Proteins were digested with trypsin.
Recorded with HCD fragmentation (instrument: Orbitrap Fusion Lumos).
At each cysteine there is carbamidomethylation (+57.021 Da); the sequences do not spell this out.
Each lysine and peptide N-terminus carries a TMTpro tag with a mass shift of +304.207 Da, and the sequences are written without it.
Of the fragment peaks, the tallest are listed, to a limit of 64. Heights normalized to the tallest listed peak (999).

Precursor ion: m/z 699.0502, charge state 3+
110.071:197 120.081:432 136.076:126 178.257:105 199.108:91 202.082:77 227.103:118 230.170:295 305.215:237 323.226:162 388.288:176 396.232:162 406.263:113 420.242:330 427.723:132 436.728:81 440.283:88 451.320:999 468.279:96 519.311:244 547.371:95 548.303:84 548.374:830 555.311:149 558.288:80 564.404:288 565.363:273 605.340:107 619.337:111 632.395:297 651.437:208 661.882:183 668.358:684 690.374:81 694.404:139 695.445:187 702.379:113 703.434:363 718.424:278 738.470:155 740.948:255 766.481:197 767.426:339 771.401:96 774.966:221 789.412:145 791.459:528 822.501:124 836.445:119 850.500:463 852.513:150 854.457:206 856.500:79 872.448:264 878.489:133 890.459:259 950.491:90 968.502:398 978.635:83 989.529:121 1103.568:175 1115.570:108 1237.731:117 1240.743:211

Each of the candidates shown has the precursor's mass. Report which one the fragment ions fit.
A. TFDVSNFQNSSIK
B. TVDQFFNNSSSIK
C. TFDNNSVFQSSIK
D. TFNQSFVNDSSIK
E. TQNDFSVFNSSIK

Best fit: A

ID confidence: 99%
Peaks accounted for: 120.081 imm F, 305.215 intact tag, 406.263 b1, 451.320 y1, 564.404 y2, 651.437 y3, 668.358 b3, 738.470 y4, 767.426 b4, 836.445 b5-18, 852.513 y5, 854.457 b5, 950.491 b6-18, 968.502 b6, 1115.570 b7